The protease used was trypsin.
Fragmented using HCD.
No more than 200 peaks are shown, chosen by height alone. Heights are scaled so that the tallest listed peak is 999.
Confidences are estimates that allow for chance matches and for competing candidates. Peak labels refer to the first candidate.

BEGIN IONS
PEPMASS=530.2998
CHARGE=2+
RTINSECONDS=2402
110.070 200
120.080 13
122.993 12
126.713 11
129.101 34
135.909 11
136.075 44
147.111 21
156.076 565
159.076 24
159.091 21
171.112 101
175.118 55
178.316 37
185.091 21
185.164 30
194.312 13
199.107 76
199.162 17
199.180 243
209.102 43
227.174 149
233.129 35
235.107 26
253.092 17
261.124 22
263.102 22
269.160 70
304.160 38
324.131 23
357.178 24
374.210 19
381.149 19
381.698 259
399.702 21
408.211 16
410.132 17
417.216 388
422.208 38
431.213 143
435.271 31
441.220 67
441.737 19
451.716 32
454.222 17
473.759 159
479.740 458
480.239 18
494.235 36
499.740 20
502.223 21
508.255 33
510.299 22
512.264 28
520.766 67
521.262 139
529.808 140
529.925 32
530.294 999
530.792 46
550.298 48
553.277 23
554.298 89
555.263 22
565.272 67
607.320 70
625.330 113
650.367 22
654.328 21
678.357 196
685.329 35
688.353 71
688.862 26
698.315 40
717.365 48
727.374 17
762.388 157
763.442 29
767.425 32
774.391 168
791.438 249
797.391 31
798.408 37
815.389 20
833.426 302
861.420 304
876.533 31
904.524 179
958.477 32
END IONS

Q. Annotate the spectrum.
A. 110.070 Imm-H, 156.076 y1, 199.180 a2, 209.102 int(AH), 227.174 b2, 253.092 int(HD), 269.160 y2, 304.160 y5-18^2, 324.131 int(AHD), 357.178 int(DQL), 381.149 int(HDQ), 381.698 y6^2, 408.211 y7-18^2, 417.216 y7^2, 435.271 b4, 473.759 y8^2, 494.235 int(HDQL), 510.299 y4, 550.298 b5, 607.320 y5-18, 625.330 y5, 678.357 b6, 762.388 y6, 763.442 a7, 791.438 b7, 833.426 y7, 876.533 a8, 904.524 b8

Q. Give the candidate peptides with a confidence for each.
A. LLAHDQLLH (0.85); else LIAHDQLLH (0.10)
The sequence fits with Ile and with Leu.

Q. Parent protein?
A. ATP-dependent RNA helicase (FGENESH: predicted gene_10.327, A0A0K3CIY5, Rhodotorula toruloides), residues 375 to 383 (other genes whose proteins hold it: 2).